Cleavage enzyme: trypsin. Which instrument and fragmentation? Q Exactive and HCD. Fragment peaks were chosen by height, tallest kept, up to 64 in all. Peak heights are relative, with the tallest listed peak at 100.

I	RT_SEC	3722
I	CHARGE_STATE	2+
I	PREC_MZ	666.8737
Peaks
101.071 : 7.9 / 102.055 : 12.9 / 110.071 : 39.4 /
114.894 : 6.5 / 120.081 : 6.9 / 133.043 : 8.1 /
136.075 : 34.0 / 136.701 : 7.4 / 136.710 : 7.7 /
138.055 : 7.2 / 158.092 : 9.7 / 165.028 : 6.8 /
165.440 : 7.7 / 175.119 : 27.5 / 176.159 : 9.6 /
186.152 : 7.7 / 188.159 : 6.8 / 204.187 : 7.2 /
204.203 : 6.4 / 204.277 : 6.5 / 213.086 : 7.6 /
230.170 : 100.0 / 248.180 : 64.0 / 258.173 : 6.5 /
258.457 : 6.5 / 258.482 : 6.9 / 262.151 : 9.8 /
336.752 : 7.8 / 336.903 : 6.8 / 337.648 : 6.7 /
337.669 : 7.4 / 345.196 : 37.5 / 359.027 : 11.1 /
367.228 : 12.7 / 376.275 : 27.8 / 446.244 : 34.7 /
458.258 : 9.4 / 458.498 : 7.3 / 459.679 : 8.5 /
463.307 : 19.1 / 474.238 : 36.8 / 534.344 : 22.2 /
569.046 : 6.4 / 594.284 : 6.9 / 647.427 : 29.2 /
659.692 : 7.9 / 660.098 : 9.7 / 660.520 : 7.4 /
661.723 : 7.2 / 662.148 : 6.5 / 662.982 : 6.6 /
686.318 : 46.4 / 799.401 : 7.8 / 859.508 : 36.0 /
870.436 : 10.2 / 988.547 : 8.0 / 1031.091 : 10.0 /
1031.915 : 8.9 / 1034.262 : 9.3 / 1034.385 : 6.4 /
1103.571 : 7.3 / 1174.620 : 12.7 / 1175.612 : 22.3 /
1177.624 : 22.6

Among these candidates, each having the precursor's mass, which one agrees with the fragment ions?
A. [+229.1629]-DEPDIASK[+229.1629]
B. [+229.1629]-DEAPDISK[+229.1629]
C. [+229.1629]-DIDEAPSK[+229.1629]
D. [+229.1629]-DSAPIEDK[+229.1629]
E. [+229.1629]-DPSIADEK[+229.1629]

A
b and y ions that find a matching peak: 11 for A, 7 for B, 5 for C, 3 for D and 3 for E.

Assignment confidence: confident
Assigned peaks: 102.055 E immonium | 230.170 intact tag | 345.196 b1 | 376.275 y1 | 446.244 a2 | 463.307 y2 | 474.238 b2 | 534.344 y3 | 647.427 y4 | 686.318 b4 | 799.401 b5 | 859.508 y6 | 870.436 b6 | 988.547 y7